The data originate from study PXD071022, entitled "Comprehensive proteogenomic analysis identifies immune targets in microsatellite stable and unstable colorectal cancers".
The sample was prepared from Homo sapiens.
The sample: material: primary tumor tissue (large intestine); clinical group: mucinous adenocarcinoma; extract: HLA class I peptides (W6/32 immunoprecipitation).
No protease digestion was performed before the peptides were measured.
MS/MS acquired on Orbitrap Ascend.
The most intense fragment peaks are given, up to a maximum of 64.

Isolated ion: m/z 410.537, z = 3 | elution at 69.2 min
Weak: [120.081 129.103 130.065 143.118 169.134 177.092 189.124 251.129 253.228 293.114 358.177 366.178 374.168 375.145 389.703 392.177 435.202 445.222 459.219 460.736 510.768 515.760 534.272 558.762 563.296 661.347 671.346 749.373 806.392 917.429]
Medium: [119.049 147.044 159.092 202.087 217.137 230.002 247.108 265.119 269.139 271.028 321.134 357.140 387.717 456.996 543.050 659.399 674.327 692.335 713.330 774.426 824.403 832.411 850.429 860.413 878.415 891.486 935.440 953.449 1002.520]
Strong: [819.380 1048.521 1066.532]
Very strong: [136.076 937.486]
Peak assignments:
| m/z | ion |
|---|---|
| 136.076 | imm. Y |
| 937.486 | y7 |
| 1066.532 | y8 |
| 1048.521 | y8-H2O |
| 265.119 | a2 |
| 659.399 | y5 |
| 774.426 | y6 |
| 159.092 | imm. W |
| 387.717 | y6^2 |
| 189.124 | y2 |
| 293.114 | b2 |
| 563.296 | YDRK internal |
| 460.736 | y7-NH3^2 |
| 435.202 | YDR internal |
Candidate peptides:
#1 YEYDRKWGI (secure, 99%)
Molecular formula: C58H80N14O16
Calculated mass: 1228.5877 Da
Explained intensity: 50%
Bonds covered: 5 of 8
Protein: Lymphocyte antigen 75 (LY75, O60449)
Location: 200-208
Species: Homo sapiens
Precursor neutral mass: 1228.589 Da
Stretches of unproven order: R5-W7, G8-I9